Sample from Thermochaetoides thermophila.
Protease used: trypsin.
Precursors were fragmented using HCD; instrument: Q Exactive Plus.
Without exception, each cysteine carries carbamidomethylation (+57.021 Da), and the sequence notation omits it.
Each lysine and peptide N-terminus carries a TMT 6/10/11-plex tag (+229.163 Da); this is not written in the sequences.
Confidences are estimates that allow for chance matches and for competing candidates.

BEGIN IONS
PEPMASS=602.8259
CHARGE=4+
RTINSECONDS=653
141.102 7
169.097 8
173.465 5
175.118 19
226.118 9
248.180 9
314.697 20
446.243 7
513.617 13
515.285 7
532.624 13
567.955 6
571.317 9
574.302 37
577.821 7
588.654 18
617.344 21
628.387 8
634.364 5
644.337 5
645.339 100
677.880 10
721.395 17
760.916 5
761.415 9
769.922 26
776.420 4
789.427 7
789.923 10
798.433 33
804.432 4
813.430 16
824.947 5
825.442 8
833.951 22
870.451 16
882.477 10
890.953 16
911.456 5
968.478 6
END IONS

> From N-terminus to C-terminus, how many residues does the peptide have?
22 residues.

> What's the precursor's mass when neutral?
Take the m/z, subtract 1.00728, multiply what remains by 4, and you get 2407.274 Da.

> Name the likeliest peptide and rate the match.
TDAGAPAGPSSLSARPDTPVRR
Confidence in the match: 0.99

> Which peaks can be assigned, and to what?
m/z 141.102: int. AP-CO
m/z 169.097: int. AP
m/z 175.118: y_1
m/z 226.118: int. GAP
m/z 314.697: y_5++
m/z 446.243: b_2
m/z 513.617: y_14+++
m/z 532.624: y_15+++
m/z 574.302: b_4
m/z 577.821: y_10++
m/z 588.654: y_17+++
m/z 617.344: a_5
m/z 628.387: y_5
m/z 634.364: y_11++
m/z 645.339: b_5
m/z 677.880: y_12++
m/z 721.395: y_13++
m/z 760.916: y_14-H2O++
m/z 761.415: y_14-NH3++
m/z 769.922: y_14++
m/z 789.427: y_15-H2O++
m/z 789.923: y_15-NH3++
m/z 798.433: y_15++
m/z 813.430: b_7
m/z 824.947: y_16-H2O++
m/z 825.442: y_16-NH3++
m/z 833.951: y_16++
m/z 870.451: b_8
m/z 882.477: y_17++
m/z 890.953: b_17++

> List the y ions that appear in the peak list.
y1, y5, y10, y11, y12, y13, y14, y15, y16 and y17.